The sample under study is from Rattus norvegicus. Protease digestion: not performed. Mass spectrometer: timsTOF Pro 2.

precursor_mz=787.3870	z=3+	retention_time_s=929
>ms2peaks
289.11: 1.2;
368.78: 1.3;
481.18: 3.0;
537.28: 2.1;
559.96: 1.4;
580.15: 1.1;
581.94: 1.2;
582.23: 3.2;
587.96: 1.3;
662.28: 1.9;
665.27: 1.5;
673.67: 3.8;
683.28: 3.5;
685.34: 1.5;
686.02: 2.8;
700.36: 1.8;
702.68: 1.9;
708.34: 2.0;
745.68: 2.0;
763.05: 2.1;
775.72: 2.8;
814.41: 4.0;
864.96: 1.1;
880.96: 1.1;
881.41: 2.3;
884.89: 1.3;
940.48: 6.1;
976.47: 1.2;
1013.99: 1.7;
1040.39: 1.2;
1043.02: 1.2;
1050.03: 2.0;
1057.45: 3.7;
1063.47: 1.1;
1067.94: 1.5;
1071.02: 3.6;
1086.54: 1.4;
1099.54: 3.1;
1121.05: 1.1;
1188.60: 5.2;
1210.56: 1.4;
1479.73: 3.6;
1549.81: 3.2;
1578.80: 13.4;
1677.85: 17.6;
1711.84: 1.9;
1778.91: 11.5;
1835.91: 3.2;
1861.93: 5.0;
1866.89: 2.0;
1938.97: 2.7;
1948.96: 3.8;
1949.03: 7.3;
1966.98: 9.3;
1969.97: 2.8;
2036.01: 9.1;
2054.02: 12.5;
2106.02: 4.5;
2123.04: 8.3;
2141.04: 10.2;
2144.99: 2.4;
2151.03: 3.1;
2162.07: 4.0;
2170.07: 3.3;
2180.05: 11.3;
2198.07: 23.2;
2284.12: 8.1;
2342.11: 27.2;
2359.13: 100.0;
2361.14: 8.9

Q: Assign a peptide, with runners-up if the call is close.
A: (ac)-SALRRKFGDDYQVVTTSSSGSG
Estimated probability: 0.99
Not ruled out: none close

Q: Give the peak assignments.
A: 481.18 is y6 | 582.23 is y7 | 683.28 is y8 | 881.41 is y10 | 1188.60 is b10 | 1479.73 is b12 | 1578.80 is b13 | 1677.85 is b14 | 1778.91 is b15 | 940.48 is b16^2+ | 1966.98 is b17 | 2054.02 is b18 | 2141.04 is b19 | 1071.02 is b19^2+ | 2198.07 is b20 | 1099.54 is b20^2+ | 289.11 is y4-18 | 665.27 is y8-18 | 880.96 is b15-18^2+ | 1861.93 is b16-18 | 1948.96 is b17-18 | 2036.01 is b18-18 | 2123.04 is b19-18 | 2180.05 is b20-18 | 1938.97 is a17 | 2170.07 is a20

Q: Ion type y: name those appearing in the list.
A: y6, y7, y8 and y10.